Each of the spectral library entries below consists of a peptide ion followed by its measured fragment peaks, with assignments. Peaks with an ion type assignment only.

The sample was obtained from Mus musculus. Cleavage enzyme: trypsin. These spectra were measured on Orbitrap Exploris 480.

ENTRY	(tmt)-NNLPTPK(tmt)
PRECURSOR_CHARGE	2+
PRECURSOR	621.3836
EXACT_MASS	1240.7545
          mz    intensity          ion
     199.107          1.8       int PT
     230.170         44.9   intact tag
     344.213         20.8           b1
     376.275         10.3           y1
     430.261         20.0           a2
     441.227          1.4       b2-NH3
     458.255         73.1           b2
     473.328        100.0           y2
     543.344         42.2           a3
     554.313          1.4       b3-NH3
     556.365          1.9       y3-H2O
     571.340         51.3           b3
     574.376          9.3           y3
     612.374          1.5      p-H2O^2
     612.873         13.1      p-NH3^2
     653.423          4.6       y4-H2O
     668.392          3.8           b4
     671.428         65.2           y4
     741.445          7.2           a5
     751.430          2.5       b5-H2O
     752.416          2.0       b5-NH3
     769.441         15.0           b5
     784.519          9.7           y5
     898.555          4.3           y6
Probability correct: 99%

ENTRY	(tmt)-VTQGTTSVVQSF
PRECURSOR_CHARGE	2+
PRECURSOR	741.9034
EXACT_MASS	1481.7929
          mz    intensity          ion
     120.081         30.1        imm F
     166.086         61.4           y1
     198.087         17.1   int QS-H2O
     216.098         12.4       int QS
     228.134         20.1       int VQ
     230.170         28.9   intact tag
     235.107          6.6       y2-H2O
     253.118         24.1           y2
     329.238          6.6           b1
     363.166         27.9       y3-H2O
     402.291         15.0           a2
     558.346         27.1           b3
     615.367         15.4           b4
     688.414          8.5           a5
     698.406          9.1       b5-H2O
     716.416         24.4           b5
     789.466          8.1           a6
     799.452         23.2       b6-H2O
     817.460         19.3           b6
     876.499         23.5           a7
     886.483         96.7       b7-H2O
     904.493        100.0           b7
     975.567         55.7           a8
     985.554         42.1       b8-H2O
    1003.562         84.8           b8
    1084.618          8.3       b9-H2O
    1102.634         24.5           b9
Probability correct: 99%

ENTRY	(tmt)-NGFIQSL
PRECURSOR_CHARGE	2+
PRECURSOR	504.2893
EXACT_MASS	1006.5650
          mz    intensity          ion
     132.102         23.0           y1
     201.125         14.9       y2-H2O
     230.173         11.1   intact tag
     401.234         33.3           b2
     520.310         31.9           a3
     548.303        100.0           b3
     661.386         27.5           b4
Probability correct: 95%